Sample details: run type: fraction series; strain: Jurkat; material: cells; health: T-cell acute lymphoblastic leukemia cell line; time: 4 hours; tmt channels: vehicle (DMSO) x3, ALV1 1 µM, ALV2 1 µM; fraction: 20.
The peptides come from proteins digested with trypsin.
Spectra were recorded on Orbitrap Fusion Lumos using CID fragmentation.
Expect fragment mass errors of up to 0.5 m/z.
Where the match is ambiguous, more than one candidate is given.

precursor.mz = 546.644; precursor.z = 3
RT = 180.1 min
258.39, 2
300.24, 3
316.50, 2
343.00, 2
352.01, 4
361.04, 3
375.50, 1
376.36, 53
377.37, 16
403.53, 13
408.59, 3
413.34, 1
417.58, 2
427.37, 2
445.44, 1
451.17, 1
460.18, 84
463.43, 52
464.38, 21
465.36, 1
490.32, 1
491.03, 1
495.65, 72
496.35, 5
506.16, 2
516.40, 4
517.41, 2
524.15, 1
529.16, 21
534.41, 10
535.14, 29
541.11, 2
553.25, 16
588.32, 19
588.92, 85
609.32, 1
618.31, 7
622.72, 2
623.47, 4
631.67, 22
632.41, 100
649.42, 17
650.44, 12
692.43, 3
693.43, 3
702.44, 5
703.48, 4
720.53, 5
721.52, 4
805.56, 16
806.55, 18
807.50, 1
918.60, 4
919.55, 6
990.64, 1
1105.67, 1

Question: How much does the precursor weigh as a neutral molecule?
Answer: From (m/z − 1.00728) × 3 we get 1636.910 Da.

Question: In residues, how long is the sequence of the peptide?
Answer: Residues: 11.

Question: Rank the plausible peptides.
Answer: (tmt)-DFEALLADASK(tmt)
ID confidence: secure

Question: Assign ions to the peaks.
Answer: 376.36: y1 | 463.43: y2 | 534.41: y3 | 649.42: y4 | 720.53: y5 | 361.04: y5^2+ | 417.58: y6^2+ | 692.43: b4 | 805.56: b5 | 403.53: b5^2+ | 918.60: b6 | 460.18: b6^2+ | 495.65: b7^2+ | 553.25: b8^2+ | 588.32: b9^2+ | 631.67: b10^2+ | 516.40: y3-H2O | 702.44: y5-H2O | 377.37: y1 iso1 | 517.41: y3-H2O iso1

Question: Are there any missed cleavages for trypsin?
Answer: Missed sites: 0.

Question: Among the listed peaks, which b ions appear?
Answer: b4, b5, b6, b7, b8, b9 and b10.

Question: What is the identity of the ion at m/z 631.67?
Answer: m/z 631.67 is due to b10^2+, that is, the first 10 residues (DFEALLADAS), charge 2+.

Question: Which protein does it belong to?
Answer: Protein mono-ADP-ribosyltransferase PARP16 (PARP16, Q8N5Y8), residues 54 to 64.